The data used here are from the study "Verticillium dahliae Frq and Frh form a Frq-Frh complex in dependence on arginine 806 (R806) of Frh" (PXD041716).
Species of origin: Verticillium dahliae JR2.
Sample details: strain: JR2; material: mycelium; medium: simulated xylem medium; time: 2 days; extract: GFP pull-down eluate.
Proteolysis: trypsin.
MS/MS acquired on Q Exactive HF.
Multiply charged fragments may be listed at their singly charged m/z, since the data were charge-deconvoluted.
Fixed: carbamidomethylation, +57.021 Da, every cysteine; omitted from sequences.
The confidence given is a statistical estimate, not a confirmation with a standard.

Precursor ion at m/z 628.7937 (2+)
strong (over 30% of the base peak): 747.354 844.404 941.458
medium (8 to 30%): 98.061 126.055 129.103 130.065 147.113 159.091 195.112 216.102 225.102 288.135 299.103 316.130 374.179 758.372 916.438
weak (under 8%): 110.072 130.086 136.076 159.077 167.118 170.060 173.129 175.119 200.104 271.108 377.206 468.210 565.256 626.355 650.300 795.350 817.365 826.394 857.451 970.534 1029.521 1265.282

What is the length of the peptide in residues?
Residue count: 11.

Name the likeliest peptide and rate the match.
WEPPPGTDTEK (confidence 99%)

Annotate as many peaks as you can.
129.103,y(1)-H2O
130.086,y(1)-NH3
147.113,y(1)
159.077,int GT
159.091,imm(W)
167.118,int PP-CO
195.112,int PP
288.135,a(2)
316.130,b(2)
374.179,y(7)^2
377.206,y(3)
468.210,int PPGTD
650.300,y(6)
747.354,y(7)
826.394,y(8)-H2O
844.404,y(8)
941.458,y(9)

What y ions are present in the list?
y1, y3, y6, y7, y8 and y9.

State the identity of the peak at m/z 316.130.
Peak at m/z 316.130, assigned b(2): the first 2 residues (WE), charge 1+.